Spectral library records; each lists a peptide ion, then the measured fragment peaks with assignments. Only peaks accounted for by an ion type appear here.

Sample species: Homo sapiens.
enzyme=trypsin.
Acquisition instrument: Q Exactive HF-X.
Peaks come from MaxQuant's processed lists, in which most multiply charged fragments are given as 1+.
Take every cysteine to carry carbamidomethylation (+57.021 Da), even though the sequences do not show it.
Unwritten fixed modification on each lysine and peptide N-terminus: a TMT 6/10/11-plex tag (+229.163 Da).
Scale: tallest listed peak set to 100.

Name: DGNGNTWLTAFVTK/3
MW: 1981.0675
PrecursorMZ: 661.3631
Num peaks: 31
120.081 24 imm(F)
145.097 3 TA-CO internal
159.092 100 imm(W)
173.092 5 TA internal
197.128 8 LT-H2O internal
215.139 3 LT internal
219.113 3 AF internal
230.170 25 whole tag
260.139 4 TW-CO internal
288.134 4 TW internal
320.161 5 TAF internal
376.275 41 y1+
477.324 80 y2+
516.261 6 b3+
573.284 9 b4+
576.393 41 y3+
659.331 4 a5+
687.327 33 b5+
723.461 42 y4+
760.380 15 a6+
770.364 38 b6-H2O+
788.375 100 b6+
794.498 13 y5+
895.545 17 y6+
946.458 11 a7+
956.443 24 b7-H2O+
974.454 29 b7+
1008.630 4 y7+
1087.537 6 b8+
1170.573 7 b9-H2O+
1188.584 5 b9+
Estimated confidence: 99%

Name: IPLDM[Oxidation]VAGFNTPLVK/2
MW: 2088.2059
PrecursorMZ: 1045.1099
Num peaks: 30
120.081 8 imm(F)
183.149 7 PL-CO internal
211.144 5 PL internal
230.170 100 whole tag
315.259 44 a1+
326.171 11 PLD internal
343.254 64 b1+
376.276 41 y1+
440.308 2 b2+
473.208 4 PLDM[Oxidation] internal
475.344 12 y2+
553.390 3 b3+
572.274 2 PLDM[Oxidation]V internal
640.423 2 a4+
643.310 2 PLDM[Oxidation]VA internal
668.418 19 b4+
685.480 41 y4+
751.456 2 b5-CH4SO+
786.529 9 y5+
815.454 2 b5+
850.521 4 b6-CH4SO+
900.572 8 y6+
921.560 2 b7-CH4SO+
978.580 3 b8-CH4SO+
1047.639 4 y7+
1104.660 13 y8+
1175.697 11 y9+
1357.801 5 y11-CH4SO+
1682.965 13 y14-CH4SO+
2089.211 4 precursor+
Estimated confidence: 99%